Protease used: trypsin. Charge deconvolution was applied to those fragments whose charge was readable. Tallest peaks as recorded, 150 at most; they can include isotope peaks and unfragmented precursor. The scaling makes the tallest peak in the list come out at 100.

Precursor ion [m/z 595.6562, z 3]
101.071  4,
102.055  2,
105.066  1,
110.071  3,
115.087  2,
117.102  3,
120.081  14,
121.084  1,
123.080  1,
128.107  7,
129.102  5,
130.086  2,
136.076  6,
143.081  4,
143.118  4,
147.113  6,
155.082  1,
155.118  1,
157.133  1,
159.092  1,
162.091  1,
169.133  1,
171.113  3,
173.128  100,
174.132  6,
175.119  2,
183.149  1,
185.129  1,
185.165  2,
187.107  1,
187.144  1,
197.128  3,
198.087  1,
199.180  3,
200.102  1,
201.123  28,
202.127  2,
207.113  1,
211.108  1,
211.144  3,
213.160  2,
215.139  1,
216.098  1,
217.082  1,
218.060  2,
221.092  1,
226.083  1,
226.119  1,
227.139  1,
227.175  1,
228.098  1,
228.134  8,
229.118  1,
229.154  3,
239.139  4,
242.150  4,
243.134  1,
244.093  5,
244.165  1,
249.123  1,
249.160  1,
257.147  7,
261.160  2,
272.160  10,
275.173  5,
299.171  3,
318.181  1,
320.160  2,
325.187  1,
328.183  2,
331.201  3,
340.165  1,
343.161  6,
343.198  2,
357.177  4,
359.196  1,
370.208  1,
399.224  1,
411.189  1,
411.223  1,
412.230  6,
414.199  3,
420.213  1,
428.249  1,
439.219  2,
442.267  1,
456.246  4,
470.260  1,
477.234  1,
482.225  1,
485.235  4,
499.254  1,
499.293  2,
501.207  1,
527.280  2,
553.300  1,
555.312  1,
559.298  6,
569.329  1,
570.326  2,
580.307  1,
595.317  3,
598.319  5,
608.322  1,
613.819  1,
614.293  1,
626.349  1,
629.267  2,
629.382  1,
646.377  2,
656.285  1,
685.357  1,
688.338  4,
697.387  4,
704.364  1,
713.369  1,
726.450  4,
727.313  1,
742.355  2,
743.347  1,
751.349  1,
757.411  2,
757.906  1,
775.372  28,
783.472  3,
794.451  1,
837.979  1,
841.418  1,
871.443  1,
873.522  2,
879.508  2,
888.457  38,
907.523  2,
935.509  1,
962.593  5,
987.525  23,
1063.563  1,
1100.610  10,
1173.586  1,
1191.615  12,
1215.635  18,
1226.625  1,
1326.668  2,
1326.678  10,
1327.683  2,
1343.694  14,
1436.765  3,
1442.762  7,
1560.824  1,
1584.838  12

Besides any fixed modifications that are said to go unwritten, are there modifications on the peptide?
No modification to report.

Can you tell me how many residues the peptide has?
A total of 16 residues.

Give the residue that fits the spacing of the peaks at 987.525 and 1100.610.
Subtraction gives 113.085, which matches the residue mass of leucine or isoleucine (L/I) (113.084).

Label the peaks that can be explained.
101.07 (imm(Q)), 102.06 (imm(E)), 110.07 (imm(H)), 115.09 (internal-AA-CO), 120.08 (imm(F)), 121.08 (imm(F)+i), 129.10 (y(1)-H2O), 130.09 (y(1)-NH3), 143.08 (internal-AA), 143.12 (internal-AV-CO), 147.11 (y(1)), 157.13 (internal-IA-CO), 171.11 (internal-AV), 173.13 (a(2)), 174.13 (a(2)+i), 185.13 (internal-IA), 185.17 (internal-LV-CO), 201.12 (b(2)), 202.13 (b(2)+i), 213.16 (internal-LV), 216.10 (internal-QD-CO), 217.08 (internal-SE), 228.13 (internal-VQ), 229.12 (internal-DL), 242.15 (internal-AAV), 244.09 (internal-QD), 244.17 (a(3)), 272.16 (b(3)), 275.17 (y(2)), 299.17 (internal-AVQ), 325.19 (b(4)-H2O), 343.16 (internal-VQD), 343.20 (b(4)), 357.18 (internal-QDL), 370.21 (internal-AAVQ), 412.23 (y(3)), 414.20 (internal-AVQD), 442.27 (b(5)), 456.25 (internal-VQDL), 477.23 (internal-ISEF), 501.21 (internal-SEFH), 553.30 (b(6)-NH3), 559.30 (y(4)), 570.33 (b(6)), 608.32 (y(10)(2+)), 685.36 (b(7)), 688.34 (y(5)), 713.37 (y(12)-NH3(2+)), 775.37 (y(6)), 888.46 (y(7)), 987.53 (y(8)), 1100.61 (y(9)), 1215.64 (y(10)), 1326.67 (y(11)-NH3), 1343.69 (y(11)), 1442.76 (y(12)), 1584.84 (y(14))

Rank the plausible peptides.
SIAAVQDLVISEFHQK
Match confidence: 99%

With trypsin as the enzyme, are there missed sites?
Missed cleavages: none.